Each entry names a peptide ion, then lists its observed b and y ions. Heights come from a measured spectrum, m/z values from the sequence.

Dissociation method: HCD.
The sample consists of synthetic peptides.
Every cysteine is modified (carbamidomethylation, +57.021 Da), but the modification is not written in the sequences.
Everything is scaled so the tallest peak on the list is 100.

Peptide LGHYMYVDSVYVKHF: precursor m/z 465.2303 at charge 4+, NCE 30
166.086	31	y1
171.113	2	b2
236.121	1	b4++
265.658	2	y4++
301.641	1	b5++
303.145	100	y2
308.172	32	b3
332.171	2	y8+++
347.190	30	y5++
396.724	18	y6++
431.240	35	y3
432.707	2	b7++
440.240	30	y7++
471.235	24	b4
497.753	67	y8++
530.309	32	y4
533.737	2	b9++
547.287	30	y9++
582.277	11	y14+++
602.276	42	b5
628.819	11	y10++
693.372	83	y5
765.339	41	b6
775.871	5	y12++
792.440	13	y6
864.407	4	b7
879.472	13	y7
994.499	19	y8
1066.466	3	b9
1093.568	2	y9
1256.631	1	y10

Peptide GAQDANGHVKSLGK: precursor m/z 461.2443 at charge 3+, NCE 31
129.066	43	b2
147.113	10	y1
204.134	27	y2
257.124	5	b3
316.211	2	y6++
317.218	8	y3
372.151	2	b4
384.740	9	y7++
404.250	20	y4
413.251	11	y8++
470.272	24	y9++
505.791	43	y10++
532.345	18	y5
563.304	100	y11++
627.333	26	y12++
631.414	16	y6
768.473	5	y7
825.494	8	y8
939.537	3	y9
1010.574	2	y10

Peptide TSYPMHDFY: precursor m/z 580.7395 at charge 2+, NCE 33
182.081	34	y1
189.087	43	b2
329.150	7	y2
352.150	1	b3
405.168	21	y6++
486.700	7	y7++
581.235	62	y4
712.276	15	y5
809.329	100	y6
832.329	5	b7
972.392	31	y7
979.398	2	b8
1059.424	5	y8

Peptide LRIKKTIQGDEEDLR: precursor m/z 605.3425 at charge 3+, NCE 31
175.119	9	y1
270.192	3	b2
288.203	100	y2
320.237	6	b5++
370.761	3	b6++
403.230	3	y3
427.303	18	b7++
491.332	15	b8++
511.371	6	b4
519.843	3	b9++
532.273	3	y4
577.356	9	b10++
639.466	9	b5
641.878	3	b11++
661.315	9	y5
706.399	3	b12++
763.912	76	b13++
776.342	6	y6
833.364	33	y7
853.598	3	b7
961.422	12	y8

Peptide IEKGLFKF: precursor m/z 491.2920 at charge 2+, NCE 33
166.086	70	y1
243.134	48	b2
294.181	42	y2
370.229	23	y6++
371.229	5	b3
408.753	8	b7++
428.250	21	b4
434.750	10	y7++
441.250	20	y3
541.334	14	b5
554.334	4	y4
611.355	51	y5
688.403	25	b6
739.450	100	y6
816.498	6	b7
868.493	56	y7

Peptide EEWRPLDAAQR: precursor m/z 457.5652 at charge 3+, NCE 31
175.119	21	y1
187.611	1	y3++
223.130	3	y4++
259.092	3	b2
303.178	22	y2
374.215	44	y3
385.711	8	y7++
445.252	70	y4
463.762	58	y8++
556.802	100	y9++
560.279	79	y5
601.273	1	b4
621.323	13	y10++
673.363	12	y6
770.416	28	y7

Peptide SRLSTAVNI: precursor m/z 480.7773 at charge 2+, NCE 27
132.102	20	y1
244.140	1	b2
246.145	38	y2
308.674	4	b6++
345.213	2	y3
358.208	4	b7++
415.230	2	b8++
444.257	2	b4
545.304	7	b5
616.341	87	b6
715.410	100	b7
829.453	51	b8

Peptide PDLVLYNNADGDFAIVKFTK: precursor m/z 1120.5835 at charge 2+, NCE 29
147.113	5	y1
213.087	32	b2
248.160	7	y2
326.171	100	b3
395.229	29	y3
425.239	66	b4
523.324	27	y4
538.324	32	b5
622.392	21	y5
656.351	4	y12++
701.387	12	b6
735.476	9	y6
806.513	5	y7
815.430	5	b7
851.925	4	y15++
929.473	4	b8
953.582	12	y8
958.002	4	y17++
1000.510	4	b9
1115.537	7	b10
1125.630	16	y10
1240.657	12	y11
1287.585	5	b12
1311.694	9	y12
1425.737	9	y13
1539.780	12	y14
1702.844	12	y15

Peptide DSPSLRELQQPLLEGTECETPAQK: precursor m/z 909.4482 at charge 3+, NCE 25
147.113	10	y1
443.261	100	y4
513.764	10	b9++
544.309	24	y5
577.794	34	b10++
626.320	31	b11++
682.862	34	b12++
739.404	34	b13++
786.882	59	y14++
803.925	24	b14++
832.436	10	b15++
833.382	38	y7
898.463	10	b8
962.425	34	y8
1026.521	41	b9
1027.497	28	b18++
1063.472	10	y9
1120.494	76	y10
1142.542	7	b20++
1154.580	93	b10
1249.536	52	y11
1362.621	31	y12
1572.757	10	y14
1606.844	10	b14

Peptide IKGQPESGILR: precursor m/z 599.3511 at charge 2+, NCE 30
175.119	5	y1
242.186	19	b2
299.208	3	b3
386.222	2	y7++
427.266	13	b4
542.809	52	y10++
545.341	7	y5
674.383	2	y6
771.436	92	y7
899.495	7	y8
956.516	100	y9
1084.611	2	y10

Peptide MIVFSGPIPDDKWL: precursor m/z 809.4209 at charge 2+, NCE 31
132.102	4	y1
245.132	100	b2
318.181	11	y2
344.200	47	b3
446.276	10	y3
491.269	8	b4
561.303	8	y4
578.301	4	b5
635.322	5	b6
676.330	2	y5
732.375	3	b7
773.383	87	y6
845.459	6	b8
886.467	3	y7
983.520	13	y8
1040.541	21	y9
1127.573	20	y10
1274.642	20	y11
1373.710	10	y12

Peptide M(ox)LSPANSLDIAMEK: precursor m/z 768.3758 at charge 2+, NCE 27
147.113	3	y1
261.127	76	b2
276.155	3	y2
348.159	38	b3
407.196	5	y3
478.233	7	y4
516.249	1	b5
591.317	6	y5
594.800	23	y11++
630.292	2	b6
638.316	21	y12++
706.344	6	y6
819.428	4	y7
906.460	9	y8
945.435	2	b9
1020.503	10	y9
1091.540	4	y10
1129.556	2	b11
1188.593	100	y11
1275.625	35	y12
1388.709	2	y13
1389.639	2	b13

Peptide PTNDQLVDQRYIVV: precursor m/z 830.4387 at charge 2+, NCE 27
199.108	13	b2
217.155	13	y2
313.151	9	b3
428.178	30	b4
556.236	15	b5
584.291	15	b10++
649.403	9	y5
665.823	76	b11++
669.320	20	b6
722.365	100	b12++
768.389	13	b7
771.899	72	b13++
777.462	35	y6
883.416	19	b8
892.489	39	y7
991.557	37	y8
1104.641	22	y9
1167.575	4	b10
1232.700	13	y10
1330.639	4	b11
1347.727	9	y11
1443.723	7	b12
1461.770	13	y12
1562.817	4	y13